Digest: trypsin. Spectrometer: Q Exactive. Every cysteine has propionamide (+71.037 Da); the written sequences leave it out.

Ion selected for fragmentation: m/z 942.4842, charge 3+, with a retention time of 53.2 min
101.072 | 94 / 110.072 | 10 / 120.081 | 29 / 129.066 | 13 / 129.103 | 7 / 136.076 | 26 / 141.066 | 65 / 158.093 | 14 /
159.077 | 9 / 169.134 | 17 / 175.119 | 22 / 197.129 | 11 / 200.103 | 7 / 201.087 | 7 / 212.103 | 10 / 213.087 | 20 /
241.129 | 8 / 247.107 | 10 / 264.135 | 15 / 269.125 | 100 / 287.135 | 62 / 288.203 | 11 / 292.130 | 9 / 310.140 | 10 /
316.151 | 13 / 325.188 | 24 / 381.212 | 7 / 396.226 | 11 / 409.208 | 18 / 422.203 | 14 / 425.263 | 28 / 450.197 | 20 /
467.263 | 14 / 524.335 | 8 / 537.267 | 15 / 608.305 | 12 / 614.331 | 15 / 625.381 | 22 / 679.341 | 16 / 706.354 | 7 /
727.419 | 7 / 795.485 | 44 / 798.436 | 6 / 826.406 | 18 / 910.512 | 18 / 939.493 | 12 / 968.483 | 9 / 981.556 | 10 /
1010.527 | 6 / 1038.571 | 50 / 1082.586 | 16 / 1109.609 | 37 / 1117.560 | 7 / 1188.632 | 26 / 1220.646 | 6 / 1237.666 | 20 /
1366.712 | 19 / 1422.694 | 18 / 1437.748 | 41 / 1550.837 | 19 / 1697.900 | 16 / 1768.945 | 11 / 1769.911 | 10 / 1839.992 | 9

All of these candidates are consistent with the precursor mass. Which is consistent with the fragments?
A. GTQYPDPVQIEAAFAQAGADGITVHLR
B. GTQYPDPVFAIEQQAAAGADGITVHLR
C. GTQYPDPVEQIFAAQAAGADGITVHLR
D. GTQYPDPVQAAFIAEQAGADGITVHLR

D, that is, GTQYPDPVQAAFIAEQAGADGITVHLR. Match counts for b and y ions: 17 for A, 15 for B, 15 for C and 22 for D.

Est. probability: 99%
Ions assigned: Imm-Q 101.072; Imm-H 110.072; Imm-F 120.081; int(AG) 129.066; Imm-Y 136.076; b2-H2O 141.066; y1-NH3 158.093; b2 159.077; int(PV-CO) 169.134; y1 175.119; int(PV) 197.129; int(QA) 200.103; int(AE) 201.087; int(PD) 213.087; int(QY-CO) 264.135; b3-H2O 269.125; b3 287.135; y2 288.203; int(QY) 292.130; int(PDP) 310.140; int(PVQ) 325.188; int(PVQA) 396.226; int(PDPV) 409.208; a4 422.203; y3 425.263; b4 450.197; int(PVQAA) 467.263; y4 524.335; int(PDPVQ) 537.267; int(PDPVQA) 608.305; int(PVQAAF) 614.331; y5 625.381; y7 795.485; y8 910.512; y9 981.556; y10 1038.571; y21^2 1082.586; y11 1109.609; y23^2 1188.632; y12-NH3 1220.646; y12 1237.666; y13 1366.712; y14 1437.748; y15 1550.837; y16 1697.900; y17 1768.945; y18 1839.992